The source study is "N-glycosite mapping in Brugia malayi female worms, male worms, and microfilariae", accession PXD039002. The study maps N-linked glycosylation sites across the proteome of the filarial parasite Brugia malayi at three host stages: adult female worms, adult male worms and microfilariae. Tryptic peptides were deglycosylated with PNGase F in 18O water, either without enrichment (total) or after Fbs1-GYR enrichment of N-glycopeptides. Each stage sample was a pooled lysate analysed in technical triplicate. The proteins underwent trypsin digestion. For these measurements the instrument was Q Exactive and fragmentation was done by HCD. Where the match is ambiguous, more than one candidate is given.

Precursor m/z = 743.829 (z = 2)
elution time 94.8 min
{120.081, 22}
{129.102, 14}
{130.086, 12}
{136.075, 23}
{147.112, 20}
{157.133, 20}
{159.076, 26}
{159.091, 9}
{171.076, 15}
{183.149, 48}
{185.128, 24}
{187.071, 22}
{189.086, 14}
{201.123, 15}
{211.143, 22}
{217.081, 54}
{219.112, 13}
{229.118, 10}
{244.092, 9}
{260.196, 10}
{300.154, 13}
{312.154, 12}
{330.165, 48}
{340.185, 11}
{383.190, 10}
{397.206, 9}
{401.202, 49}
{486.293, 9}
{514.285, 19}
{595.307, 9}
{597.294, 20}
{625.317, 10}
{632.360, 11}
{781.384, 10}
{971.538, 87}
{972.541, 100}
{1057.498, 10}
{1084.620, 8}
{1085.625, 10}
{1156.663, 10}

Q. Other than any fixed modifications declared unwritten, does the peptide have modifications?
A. Nope.

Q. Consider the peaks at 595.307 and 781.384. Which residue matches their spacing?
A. With a residue mass of 186.079, tryptophan (W) matches the gap of 186.077.

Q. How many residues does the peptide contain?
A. Residues: 13.

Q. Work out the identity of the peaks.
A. 147.112: y1, 260.196: y2, 595.307: y5, 781.384: y6, 1057.498: y8, 187.071: b2, 244.092: b3, 129.102: y1-H2O, 130.086: y1-NH3, 159.076: a2, 120.081: imm F, 136.075: imm Y, 159.091: imm W

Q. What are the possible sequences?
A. DAGDAFEWYGDLK, very strong
Probable second peptide in the scan: TDIALPIEGLDTVK/2 at m/z 742.91, with 217.081: b2, 330.165: b3, 401.202: b4, 514.285: b5, 632.360: y6, 971.538: y9, 1084.620: y10